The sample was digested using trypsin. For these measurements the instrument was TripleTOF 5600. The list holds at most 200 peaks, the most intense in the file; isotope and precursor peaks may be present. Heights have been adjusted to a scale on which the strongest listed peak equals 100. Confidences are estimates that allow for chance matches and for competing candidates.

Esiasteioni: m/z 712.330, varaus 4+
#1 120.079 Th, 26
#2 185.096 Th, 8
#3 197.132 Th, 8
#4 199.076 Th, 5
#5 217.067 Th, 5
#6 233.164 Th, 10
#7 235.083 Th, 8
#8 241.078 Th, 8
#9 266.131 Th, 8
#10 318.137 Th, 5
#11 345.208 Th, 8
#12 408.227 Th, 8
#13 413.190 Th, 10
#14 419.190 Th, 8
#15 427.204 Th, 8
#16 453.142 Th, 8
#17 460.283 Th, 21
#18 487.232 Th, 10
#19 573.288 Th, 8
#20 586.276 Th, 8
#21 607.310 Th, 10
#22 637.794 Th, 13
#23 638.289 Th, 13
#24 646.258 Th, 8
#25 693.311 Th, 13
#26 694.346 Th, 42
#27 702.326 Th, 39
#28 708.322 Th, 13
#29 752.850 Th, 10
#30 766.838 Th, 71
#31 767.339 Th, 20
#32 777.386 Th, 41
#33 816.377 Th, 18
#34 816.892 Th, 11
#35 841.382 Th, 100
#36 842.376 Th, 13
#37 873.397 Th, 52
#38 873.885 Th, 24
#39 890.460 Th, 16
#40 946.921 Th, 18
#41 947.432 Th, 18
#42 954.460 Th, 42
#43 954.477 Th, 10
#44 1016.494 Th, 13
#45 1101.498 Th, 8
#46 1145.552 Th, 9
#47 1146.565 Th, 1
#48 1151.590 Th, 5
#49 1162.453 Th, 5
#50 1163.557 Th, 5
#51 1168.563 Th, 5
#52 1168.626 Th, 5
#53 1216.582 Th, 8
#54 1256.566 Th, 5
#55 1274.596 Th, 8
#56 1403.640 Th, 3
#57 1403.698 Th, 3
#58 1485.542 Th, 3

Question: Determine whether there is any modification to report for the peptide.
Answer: Yes, oxidation on M18 and oxidation on M20.

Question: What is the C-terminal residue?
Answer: It is lysine (K).

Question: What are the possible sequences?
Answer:
  GLLSHQHQDEEEEVNFLM(ox)SM(ox)ALEK (confidence 99%)

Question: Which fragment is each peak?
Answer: 460.283 = y4, 607.310 = y5, 694.346 = y6, 841.382 = y7, 954.460 = y8, 1016.494 = b9, 1145.552 = b10, 1274.596 = b11, 637.794 = b11++, 1403.640 = b12, 702.326 = b12++, 766.838 = b13++, 816.377 = b14++, 873.397 = b15++, 946.921 = b16++, 777.386 = y7-CH4SO, 1151.590 = y10-CH4SO, 1256.566 = b11-H2O, 693.311 = b12-H2O++, 120.079 = immonium F, 767.339 = b13++ isotope, 1146.565 = b10 isotope

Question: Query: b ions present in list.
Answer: b9, b10, b11, b12, b13, b14, b15 and b16.

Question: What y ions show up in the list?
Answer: y4, y5, y6, y7 and y8.

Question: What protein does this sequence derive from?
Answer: Angiotensin-converting enzyme (LOC100515049, A0A5G2RC85), residues 434 to 457; number of other genes with the same peptide: 3.